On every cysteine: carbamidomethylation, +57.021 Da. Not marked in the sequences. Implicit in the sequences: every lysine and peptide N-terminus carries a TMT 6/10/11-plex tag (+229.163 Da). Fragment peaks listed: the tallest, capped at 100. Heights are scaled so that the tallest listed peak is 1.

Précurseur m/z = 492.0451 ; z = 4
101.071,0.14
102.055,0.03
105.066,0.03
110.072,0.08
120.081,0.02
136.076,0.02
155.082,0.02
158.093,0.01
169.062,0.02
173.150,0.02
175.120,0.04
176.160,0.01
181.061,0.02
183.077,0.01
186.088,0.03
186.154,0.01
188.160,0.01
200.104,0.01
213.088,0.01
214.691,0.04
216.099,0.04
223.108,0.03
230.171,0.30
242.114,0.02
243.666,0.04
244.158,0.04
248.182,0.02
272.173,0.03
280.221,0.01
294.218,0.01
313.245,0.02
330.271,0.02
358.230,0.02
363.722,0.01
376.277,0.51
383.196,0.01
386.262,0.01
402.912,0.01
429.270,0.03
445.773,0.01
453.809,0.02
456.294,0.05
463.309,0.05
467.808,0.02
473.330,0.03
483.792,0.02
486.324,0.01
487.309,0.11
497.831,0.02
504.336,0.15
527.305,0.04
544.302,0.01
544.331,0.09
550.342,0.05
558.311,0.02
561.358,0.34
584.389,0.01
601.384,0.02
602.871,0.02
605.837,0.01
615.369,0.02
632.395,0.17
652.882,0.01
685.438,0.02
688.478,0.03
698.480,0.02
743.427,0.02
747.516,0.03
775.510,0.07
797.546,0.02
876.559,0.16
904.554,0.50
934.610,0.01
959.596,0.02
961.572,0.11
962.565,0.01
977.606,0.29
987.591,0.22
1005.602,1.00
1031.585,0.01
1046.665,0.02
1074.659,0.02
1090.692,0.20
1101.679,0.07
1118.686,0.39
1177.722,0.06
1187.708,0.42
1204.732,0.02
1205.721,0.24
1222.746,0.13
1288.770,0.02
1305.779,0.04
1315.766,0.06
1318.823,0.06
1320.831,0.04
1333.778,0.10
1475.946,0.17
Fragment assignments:
y1: 376.28
y2: 504.34
y3: 561.36
y4: 632.40
b1++: 294.22
b2: 688.48
b3: 775.51
b4: 904.55
b5: 1005.60
b6: 1118.69
b7: 1205.72
b8: 1333.78
y2-H2O: 486.32
y2-NH3: 487.31
y2-NH3++: 244.16
y3-NH3: 544.33
y4-NH3: 615.37
y5-NH3: 743.43
b5-H2O: 987.59
b7-H2O: 1187.71
b8-H2O: 1315.77
a3: 747.52
a4: 876.56
a5: 977.61
a6: 1090.69
a7: 1177.72
a8: 1305.78
internal GQ-CO: 158.09
internal GQ: 186.09
internal QA: 200.10
internal SQ: 216.10
imm(Q): 101.07
imm(E): 102.06
whole tag: 230.17
Proposed peptide: KTSETLSQAGQK, very strong, 99%
Modified residues: only the fixed ones
Chemical formula: C76[13C]12H152N19[15N]3O27
Explained intensity: 76%
Cleavages seen: 11 of 11
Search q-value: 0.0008
Protein: Tumor protein D52 (TPD52, P55327)
Species: Homo sapiens
Residues the ladder does not order: none

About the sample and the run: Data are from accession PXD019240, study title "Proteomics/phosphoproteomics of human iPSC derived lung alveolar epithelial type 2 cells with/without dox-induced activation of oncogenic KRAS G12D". Sample source (organism): Homo sapiens. Protein cleavage by trypsin. Source instrument: Q Exactive HF-X. Charge deconvolution was applied to those fragments whose charge was readable.